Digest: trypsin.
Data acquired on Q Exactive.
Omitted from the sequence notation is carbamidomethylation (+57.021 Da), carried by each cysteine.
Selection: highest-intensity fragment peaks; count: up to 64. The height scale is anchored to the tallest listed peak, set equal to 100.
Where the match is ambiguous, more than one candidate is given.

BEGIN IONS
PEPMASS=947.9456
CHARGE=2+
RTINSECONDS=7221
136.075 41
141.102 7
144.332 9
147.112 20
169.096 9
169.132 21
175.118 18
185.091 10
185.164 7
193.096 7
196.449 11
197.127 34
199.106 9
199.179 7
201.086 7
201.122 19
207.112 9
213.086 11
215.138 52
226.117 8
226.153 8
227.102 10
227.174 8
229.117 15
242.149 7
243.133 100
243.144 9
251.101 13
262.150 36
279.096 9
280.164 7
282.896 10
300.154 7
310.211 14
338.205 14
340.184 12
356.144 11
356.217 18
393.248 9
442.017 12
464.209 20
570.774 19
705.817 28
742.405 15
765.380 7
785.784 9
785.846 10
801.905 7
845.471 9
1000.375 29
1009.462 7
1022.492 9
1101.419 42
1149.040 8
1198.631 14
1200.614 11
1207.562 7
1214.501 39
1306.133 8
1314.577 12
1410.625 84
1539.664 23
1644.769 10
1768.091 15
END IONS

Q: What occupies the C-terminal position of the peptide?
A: Arginine, symbol R.

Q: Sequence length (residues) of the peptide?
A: A total of 16 residues.

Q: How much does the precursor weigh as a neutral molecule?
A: From (m/z − 1.00728) × 2 we get 1893.877 Da.

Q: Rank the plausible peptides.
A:
1. ELIEPVLTCFNDSDSR - very strong, 99%

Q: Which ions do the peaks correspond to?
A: 243.133: b2 | 1410.625: y12 | 215.138: a2 | 1101.419: y9 | 1214.501: y10 | 262.150: y2 | 197.127: internal PV | 1000.375: y8 | 705.817: y12^2 | 1539.664: y13 | 169.132: internal PV-CO | 464.209: y4 | 175.118: y1 | 356.217: b3 | 310.211: internal PVL | 338.205: b3-H2O | 340.184: internal IEP | 227.102: internal EP | 199.106: internal EP-CO | 227.174: internal LI | 199.179: internal LI-CO

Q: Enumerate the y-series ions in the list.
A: y1, y2, y4, y8, y9, y10, y12 and y13.

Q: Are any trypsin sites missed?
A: No site was missed.